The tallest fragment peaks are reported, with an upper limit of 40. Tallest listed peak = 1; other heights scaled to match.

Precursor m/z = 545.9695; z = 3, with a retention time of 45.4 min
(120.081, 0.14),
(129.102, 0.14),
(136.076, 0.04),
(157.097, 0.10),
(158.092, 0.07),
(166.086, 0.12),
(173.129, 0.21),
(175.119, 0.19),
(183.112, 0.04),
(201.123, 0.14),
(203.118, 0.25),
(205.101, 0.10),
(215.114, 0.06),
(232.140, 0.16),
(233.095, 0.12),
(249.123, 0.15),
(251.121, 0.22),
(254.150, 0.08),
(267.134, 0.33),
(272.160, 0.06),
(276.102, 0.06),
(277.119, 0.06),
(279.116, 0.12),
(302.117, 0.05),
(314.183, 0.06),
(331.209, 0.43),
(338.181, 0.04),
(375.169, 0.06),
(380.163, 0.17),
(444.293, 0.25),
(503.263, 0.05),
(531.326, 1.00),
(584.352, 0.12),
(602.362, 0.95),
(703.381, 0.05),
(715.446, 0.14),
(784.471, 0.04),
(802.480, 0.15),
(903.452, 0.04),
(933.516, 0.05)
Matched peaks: int. VG-CO 129.102; int. VG 157.097; y1-NH3 158.092; int. VT-CO 173.129; y1 175.119; int. VT-H2O 183.112; int. VT 201.123; int. TM-CO 205.101; y2-NH3 215.114; y2 232.140; int. TM 233.095; int. SLA-H2O 254.150; int. SLA 272.160; int. M(ox)Q 276.102; y3-NH3 314.183; y3 331.209; int. M(ox)QV 375.169; y4 444.293; b4 503.263; y5 531.326; y6-H2O 584.352; y6 602.362; b6 703.381; y7 715.446; y8-H2O 784.471; y8 802.480; y9 933.516
Candidate peptides:
* VKM(ox)QVTMSLASLVGR (secure)
Mods: oxidation on M3
Formula: C69H126N20O21S2
Calculated mass: 1634.8848 Da
Bond coverage: 10 of 14
Source protein: Dedicator of cytokinesis protein 8 (DOCK8, Q8NF50)
Residues: 1547-1561
Species: Homo sapiens
Neutral mass: 1634.887 Da

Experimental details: The material is from Homo sapiens. Enzyme: trypsin. The fragments were produced by HCD.